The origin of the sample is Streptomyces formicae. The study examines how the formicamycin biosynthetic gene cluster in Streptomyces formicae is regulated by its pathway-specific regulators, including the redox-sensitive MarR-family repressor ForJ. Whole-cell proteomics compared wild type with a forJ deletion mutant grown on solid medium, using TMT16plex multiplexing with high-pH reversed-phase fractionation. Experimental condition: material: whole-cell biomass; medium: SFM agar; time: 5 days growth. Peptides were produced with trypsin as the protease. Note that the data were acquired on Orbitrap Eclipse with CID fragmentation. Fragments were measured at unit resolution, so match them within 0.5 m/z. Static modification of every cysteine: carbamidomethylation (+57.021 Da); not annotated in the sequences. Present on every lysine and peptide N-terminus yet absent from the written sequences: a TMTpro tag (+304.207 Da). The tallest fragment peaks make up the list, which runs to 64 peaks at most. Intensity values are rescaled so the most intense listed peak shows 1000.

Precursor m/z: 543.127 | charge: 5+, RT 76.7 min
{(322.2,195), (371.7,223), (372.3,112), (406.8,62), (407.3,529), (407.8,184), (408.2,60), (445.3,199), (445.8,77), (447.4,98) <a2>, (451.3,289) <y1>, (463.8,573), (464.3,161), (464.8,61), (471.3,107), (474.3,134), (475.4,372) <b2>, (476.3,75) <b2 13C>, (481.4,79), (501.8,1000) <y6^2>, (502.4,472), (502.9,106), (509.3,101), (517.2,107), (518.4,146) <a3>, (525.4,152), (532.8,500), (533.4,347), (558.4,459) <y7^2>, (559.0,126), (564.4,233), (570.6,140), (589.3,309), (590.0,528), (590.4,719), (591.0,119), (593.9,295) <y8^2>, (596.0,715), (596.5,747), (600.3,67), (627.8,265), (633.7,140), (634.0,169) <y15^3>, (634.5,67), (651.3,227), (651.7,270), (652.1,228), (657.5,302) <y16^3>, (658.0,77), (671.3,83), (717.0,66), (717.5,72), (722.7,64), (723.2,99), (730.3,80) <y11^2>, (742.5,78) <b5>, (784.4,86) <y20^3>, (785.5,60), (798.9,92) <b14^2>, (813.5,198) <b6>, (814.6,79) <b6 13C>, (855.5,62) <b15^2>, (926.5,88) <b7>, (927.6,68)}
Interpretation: GIAPVALPTQGTDALIRPGQK
Estimated confidence: 99%
PTMs: only the fixed ones
Elemental formula: C109[13C]14H209N29[15N]4O34
Matched intensity: 28%
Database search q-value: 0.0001
Protein's organism: Streptomyces formicae
Stretches of unproven order: A3-V5, P8-Q10, G11-D13, I16-Q20